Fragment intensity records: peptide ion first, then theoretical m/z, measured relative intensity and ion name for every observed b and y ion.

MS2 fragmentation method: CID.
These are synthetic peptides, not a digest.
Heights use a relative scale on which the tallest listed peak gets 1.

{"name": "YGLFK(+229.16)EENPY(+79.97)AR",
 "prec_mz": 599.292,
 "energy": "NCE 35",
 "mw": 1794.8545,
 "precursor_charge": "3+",
 "peak_list": [[175.119, 0.030, "y1"], [221.092, 0.070, "b2"], [245.096, 0.020, "y3++"], [246.156, 0.030, "y2"], [293.623, 0.210, "y4++"], [334.176, 0.100, "b3"], [350.644, 0.050, "y5++"], [415.166, 0.050, "y6++"], [419.755, 0.130, "b5++"], [479.687, 0.050, "y7++"], [481.245, 0.070, "b4"], [484.276, 0.120, "b6++"], [489.186, 0.150, "y3"], [548.797, 0.430, "b7++"], [586.238, 1.000, "y4"], [605.819, 0.050, "b8++"], [654.345, 0.060, "b9++"], [658.316, 0.460, "y8++"], [700.281, 0.760, "y5"], [731.850, 0.590, "y9++"], [775.860, 0.070, "b10++"], [788.392, 0.080, "y10++"], [811.379, 0.210, "b11++"], [816.903, 0.110, "y11++"], [829.324, 0.110, "y6"], [838.502, 0.060, "b5"], [958.367, 0.090, "y7"], [967.545, 0.050, "b6"], [1096.588, 0.030, "b7"], [1210.631, 0.030, "b8"]]}

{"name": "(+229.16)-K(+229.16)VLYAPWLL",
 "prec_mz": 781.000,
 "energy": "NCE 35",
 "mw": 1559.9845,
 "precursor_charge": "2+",
 "peak_list": [[481.826, 0.090, "b4++"], [517.344, 0.320, "b5++"], [528.318, 0.130, "y4"], [565.871, 0.180, "b6++"], [587.428, 0.040, "b1"], [599.355, 0.040, "y5"], [658.910, 0.920, "b7++"], [686.497, 0.040, "b2"], [715.452, 1.000, "b8++"], [762.419, 0.020, "y6"], [799.581, 0.070, "b3"], [962.644, 0.190, "b4"], [1033.681, 0.630, "b5"], [1316.813, 0.030, "b7"]]}

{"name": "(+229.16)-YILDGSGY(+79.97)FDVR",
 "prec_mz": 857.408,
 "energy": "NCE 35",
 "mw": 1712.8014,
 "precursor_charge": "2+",
 "peak_list": [[274.187, 0.310, "y2"], [393.234, 0.330, "b1"], [462.187, 0.020, "y7++"], [490.697, 0.030, "y8++"], [506.318, 0.150, "b2"], [619.402, 0.120, "b3"], [661.295, 0.040, "y11++"], [734.429, 1.000, "b4"], [779.312, 0.080, "y5"], [791.450, 0.120, "b5"], [836.334, 0.150, "y6"], [878.482, 0.030, "b6"], [923.366, 0.050, "y7"], [935.504, 0.040, "b7"], [980.387, 0.660, "y8"], [1095.414, 0.100, "y9"], [1178.533, 0.040, "b8"], [1208.498, 0.100, "y10"], [1321.582, 0.080, "y11"], [1325.602, 0.030, "b9"], [1440.629, 0.530, "b10"], [1539.697, 0.110, "b11"]]}

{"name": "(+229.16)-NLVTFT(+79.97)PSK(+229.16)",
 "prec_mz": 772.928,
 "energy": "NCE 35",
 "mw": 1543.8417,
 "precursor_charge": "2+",
 "peak_list": [[344.213, 0.040, "b1"], [376.276, 0.170, "y1"], [444.725, 0.010, "y5++"], [457.297, 0.110, "b2"], [463.308, 0.010, "y2"], [544.783, 0.020, "y7++"], [556.366, 0.160, "b3"], [560.361, 1.000, "y3"], [601.325, 0.020, "y8++"], [657.413, 0.070, "b4"], [741.375, 0.200, "y4"], [804.482, 0.050, "b5"], [888.443, 0.350, "y5"], [985.496, 0.020, "b6"], [989.491, 0.080, "y6"], [1082.548, 0.010, "b7"], [1088.559, 0.020, "y7"], [1169.581, 0.020, "b8"], [1201.643, 0.040, "y8"]]}

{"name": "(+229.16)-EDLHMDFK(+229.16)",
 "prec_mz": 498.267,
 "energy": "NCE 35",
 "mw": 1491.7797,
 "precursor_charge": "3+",
 "peak_list": [[359.213, 0.010, "b1"], [362.695, 0.770, "b4++"], [376.276, 0.200, "y1"], [385.209, 0.040, "y4++"], [428.215, 0.180, "b5++"], [453.739, 0.210, "y5++"], [474.240, 1.000, "b2"], [485.729, 0.410, "b6++"], [510.281, 0.760, "y6++"], [523.344, 0.360, "y2"], [559.263, 0.060, "b7++"], [567.794, 0.010, "y7++"], [587.324, 0.350, "b3"], [638.371, 0.500, "y3"], [724.383, 0.140, "b4"], [769.412, 0.410, "y4"]]}

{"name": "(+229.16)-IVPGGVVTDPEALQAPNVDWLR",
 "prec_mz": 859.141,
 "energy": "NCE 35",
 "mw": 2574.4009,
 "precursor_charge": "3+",
 "peak_list": [[288.203, 0.013, "y2"], [343.254, 0.051, "b1"], [344.692, 0.025, "y5++"], [442.323, 0.127, "b2"], [450.240, 0.025, "y7++"], [474.282, 0.089, "y3"], [485.759, 0.025, "y8++"], [539.375, 0.101, "b3"], [549.788, 0.038, "y9++"], [589.309, 0.228, "y4"], [596.397, 0.025, "b4"], [606.330, 0.025, "y10++"], [641.849, 0.051, "y11++"], [653.418, 0.038, "b5"], [688.378, 0.051, "y5"], [706.370, 0.038, "y12++"], [752.487, 0.215, "b6"], [754.896, 0.051, "y13++"], [802.421, 0.089, "y6"], [812.410, 0.063, "y14++"], [851.555, 0.101, "b7"], [899.473, 1.000, "y7"], [912.468, 0.038, "y16++"], [952.603, 0.114, "b8"], [962.002, 0.025, "y17++"], [970.510, 0.494, "y8"], [990.513, 0.025, "y18++"], [1019.024, 0.038, "y19++"], [1067.630, 0.367, "b9"], [1098.569, 0.177, "y9"], [1117.084, 0.063, "y21++"], [1164.683, 0.063, "b10"], [1211.653, 0.101, "y10"], [1282.690, 0.013, "y11"], [1293.725, 0.025, "b11"], [1364.762, 0.038, "b12"], [1477.846, 0.038, "b13"], [1508.786, 0.038, "y13"], [1605.905, 0.013, "b14"], [1676.942, 0.038, "b15"]]}

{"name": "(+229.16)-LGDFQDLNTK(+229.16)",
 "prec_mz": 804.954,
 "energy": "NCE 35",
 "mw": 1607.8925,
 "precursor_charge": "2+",
 "peak_list": [[343.254, 0.110, "b1"], [376.276, 0.120, "y1"], [400.276, 0.070, "b2"], [477.323, 0.140, "y2"], [515.303, 1.000, "b3"], [591.366, 0.140, "y3"], [662.371, 0.080, "b4"], [704.450, 0.920, "y4"], [790.430, 0.100, "b5"], [819.477, 0.120, "y5"], [905.457, 0.880, "b6"], [947.536, 0.080, "y6"], [1018.541, 0.100, "b7"], [1094.604, 0.860, "y7"], [1132.584, 0.100, "b8"], [1209.631, 0.040, "y8"], [1233.631, 0.050, "b9"], [1266.653, 0.210, "y9"]]}

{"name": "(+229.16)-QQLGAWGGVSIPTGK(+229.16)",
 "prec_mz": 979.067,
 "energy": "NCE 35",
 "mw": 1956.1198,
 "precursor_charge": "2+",
 "peak_list": [[358.229, 0.040, "b1"], [376.276, 0.040, "y1"], [433.297, 0.100, "y2"], [486.287, 0.160, "b2"], [534.345, 0.030, "y3"], [599.371, 0.130, "b3"], [631.398, 1.000, "y4"], [656.393, 0.160, "b4"], [727.430, 0.270, "b5"], [744.482, 0.090, "y5"], [831.514, 0.220, "y6"], [913.509, 0.200, "b6"], [930.582, 0.040, "y7"], [987.604, 0.080, "y8"], [1027.552, 0.120, "b8"], [1044.625, 0.300, "y9"], [1126.621, 0.240, "b9"], [1213.653, 0.250, "b10"], [1230.704, 0.180, "y10"], [1301.741, 0.060, "y11"], [1326.737, 0.260, "b11"], [1358.763, 0.160, "y12"], [1471.847, 0.060, "y13"], [1524.837, 0.020, "b13"], [1581.859, 0.020, "b14"], [1599.906, 0.040, "y14"]]}

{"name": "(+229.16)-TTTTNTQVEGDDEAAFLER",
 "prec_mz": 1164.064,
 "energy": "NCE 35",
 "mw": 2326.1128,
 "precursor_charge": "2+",
 "peak_list": [[331.218, 0.010, "b1"], [417.246, 0.040, "y3"], [432.266, 0.070, "b2"], [533.313, 0.100, "b3"], [561.757, 0.010, "y10++"], [564.314, 0.120, "y4"], [634.361, 0.110, "b4"], [635.351, 0.100, "y5"], [675.812, 0.010, "y12++"], [706.388, 0.310, "y6"], [748.404, 0.240, "b5"], [835.431, 1.000, "y7"], [849.452, 0.140, "b6"], [950.458, 0.900, "y8"], [977.510, 0.410, "b7"], [998.958, 0.010, "y18++"], [1065.485, 0.060, "y9"], [1076.578, 0.410, "b8"], [1122.506, 0.660, "y10"], [1205.621, 0.440, "b9"], [1251.549, 0.320, "y11"], [1262.643, 0.070, "b10"], [1350.617, 0.320, "y12"], [1377.670, 0.590, "b11"], [1478.676, 0.090, "y13"], [1492.696, 0.630, "b12"], [1579.724, 0.200, "y14"], [1621.739, 0.210, "b13"], [1692.776, 0.100, "b14"], [1693.766, 0.250, "y15"], [1763.813, 0.110, "b15"], [1794.814, 0.180, "y16"], [1895.862, 0.140, "y17"], [1910.882, 0.050, "b16"], [1996.909, 0.110, "y18"]]}

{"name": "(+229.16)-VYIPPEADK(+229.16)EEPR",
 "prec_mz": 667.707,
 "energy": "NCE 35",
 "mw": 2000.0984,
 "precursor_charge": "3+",
 "peak_list": [[272.172, 0.520, "y2"], [329.239, 0.120, "b1"], [401.214, 0.060, "y3"], [444.261, 0.470, "y5++"], [492.302, 0.220, "b2"], [501.775, 0.020, "y6++"], [530.257, 0.020, "y4"], [537.293, 0.370, "y7++"], [601.814, 0.020, "y8++"], [605.386, 0.570, "b3"], [650.341, 0.030, "y9++"], [698.867, 0.480, "y10++"], [736.432, 0.050, "b9++"], [755.409, 0.080, "y11++"], [800.953, 0.190, "b10++"], [836.941, 0.240, "y12++"], [865.474, 1.000, "b11++"], [887.515, 0.040, "y5"], [914.001, 0.090, "b12++"], [928.534, 0.090, "b6"], [1114.598, 0.150, "b8"], [1299.674, 0.020, "y9"], [1396.727, 0.060, "y10"]]}

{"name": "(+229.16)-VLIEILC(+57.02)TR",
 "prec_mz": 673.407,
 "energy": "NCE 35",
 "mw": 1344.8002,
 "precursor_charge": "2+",
 "peak_list": [[276.167, 0.040, "y2"], [329.239, 0.570, "b1"], [436.197, 0.090, "y3"], [442.323, 0.520, "b2"], [549.281, 0.150, "y4"], [555.407, 0.350, "b3"], [662.365, 0.530, "y5"], [684.449, 0.640, "b4"], [791.408, 0.450, "y6"], [797.533, 0.490, "b5"], [904.492, 0.540, "y7"], [910.617, 0.410, "b6"], [1017.576, 1.000, "y8"], [1070.648, 0.110, "b7"], [1171.696, 0.070, "b8"]]}